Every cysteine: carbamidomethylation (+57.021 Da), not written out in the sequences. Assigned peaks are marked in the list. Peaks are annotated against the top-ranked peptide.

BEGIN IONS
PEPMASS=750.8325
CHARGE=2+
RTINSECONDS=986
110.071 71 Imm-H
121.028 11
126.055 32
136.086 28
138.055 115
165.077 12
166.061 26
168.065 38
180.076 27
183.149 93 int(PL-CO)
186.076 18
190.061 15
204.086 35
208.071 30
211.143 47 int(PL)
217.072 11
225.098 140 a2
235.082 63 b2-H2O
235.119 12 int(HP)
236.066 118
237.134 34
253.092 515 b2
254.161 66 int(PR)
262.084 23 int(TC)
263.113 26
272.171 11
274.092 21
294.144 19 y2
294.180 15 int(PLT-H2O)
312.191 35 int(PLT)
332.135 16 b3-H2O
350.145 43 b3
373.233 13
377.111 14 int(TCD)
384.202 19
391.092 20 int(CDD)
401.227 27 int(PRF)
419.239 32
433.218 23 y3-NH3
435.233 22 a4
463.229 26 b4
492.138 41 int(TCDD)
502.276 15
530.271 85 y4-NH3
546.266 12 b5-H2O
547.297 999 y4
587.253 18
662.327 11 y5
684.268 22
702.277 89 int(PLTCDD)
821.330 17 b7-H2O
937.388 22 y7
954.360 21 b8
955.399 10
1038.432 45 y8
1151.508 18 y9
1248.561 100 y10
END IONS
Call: DHPLTCDDPRFQ, probability 99%
Elemental formula: C63H93N19O22S
Calculated mass: 1499.6463 Da
Precursor mass error: +2.7 ppm
Matched intensity: 79%
Bond coverage: 7 of 11
Specificity: one end was not made by the enzyme
Residues the ladder does not order: D1-H2, C6-D7, P9-R10, F11-Q12

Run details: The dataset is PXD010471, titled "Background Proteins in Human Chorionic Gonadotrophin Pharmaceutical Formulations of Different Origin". Derived from Homo sapiens. The digestion used trypsin. Fragmentation by HCD; spectra measured on Q Exactive.